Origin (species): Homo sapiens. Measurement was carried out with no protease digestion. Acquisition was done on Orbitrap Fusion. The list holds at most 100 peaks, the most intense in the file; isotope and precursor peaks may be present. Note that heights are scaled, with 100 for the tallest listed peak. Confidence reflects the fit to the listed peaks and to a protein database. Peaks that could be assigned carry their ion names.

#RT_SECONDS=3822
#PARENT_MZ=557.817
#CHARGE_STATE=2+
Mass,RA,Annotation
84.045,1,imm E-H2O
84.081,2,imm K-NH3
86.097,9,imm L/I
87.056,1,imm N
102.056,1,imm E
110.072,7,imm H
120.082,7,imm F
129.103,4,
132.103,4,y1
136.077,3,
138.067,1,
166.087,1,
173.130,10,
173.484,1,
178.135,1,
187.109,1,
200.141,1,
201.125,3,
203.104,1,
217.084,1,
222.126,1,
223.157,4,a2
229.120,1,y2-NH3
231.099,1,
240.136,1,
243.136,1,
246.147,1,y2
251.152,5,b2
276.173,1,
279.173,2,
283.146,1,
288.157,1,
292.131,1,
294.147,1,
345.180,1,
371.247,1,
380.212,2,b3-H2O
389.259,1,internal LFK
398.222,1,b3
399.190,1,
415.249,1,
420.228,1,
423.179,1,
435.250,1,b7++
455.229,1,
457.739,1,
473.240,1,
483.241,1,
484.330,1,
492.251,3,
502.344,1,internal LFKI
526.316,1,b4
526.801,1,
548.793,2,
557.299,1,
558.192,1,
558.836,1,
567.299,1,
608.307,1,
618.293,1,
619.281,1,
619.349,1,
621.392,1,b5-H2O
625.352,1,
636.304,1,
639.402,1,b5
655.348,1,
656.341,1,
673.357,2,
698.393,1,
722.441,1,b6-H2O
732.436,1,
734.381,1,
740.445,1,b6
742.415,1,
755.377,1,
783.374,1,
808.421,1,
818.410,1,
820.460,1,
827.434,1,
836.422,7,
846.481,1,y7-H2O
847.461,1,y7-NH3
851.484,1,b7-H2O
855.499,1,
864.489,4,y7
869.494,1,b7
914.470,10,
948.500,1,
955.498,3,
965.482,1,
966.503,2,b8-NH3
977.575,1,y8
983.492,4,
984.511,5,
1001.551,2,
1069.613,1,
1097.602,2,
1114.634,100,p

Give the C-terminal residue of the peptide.
L/I, leucine or isoleucine.

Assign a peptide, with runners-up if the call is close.
1. HLFKITENI 0.99
Probable second peptide in the scan: SLSEKQYFL (2+, m/z 557.79): 201.125 b2; 279.173 y2; 288.157 b3; 673.357 b6; 698.393 y5; 827.434 y6; 836.422 b7; 914.470 y7; 983.492 b8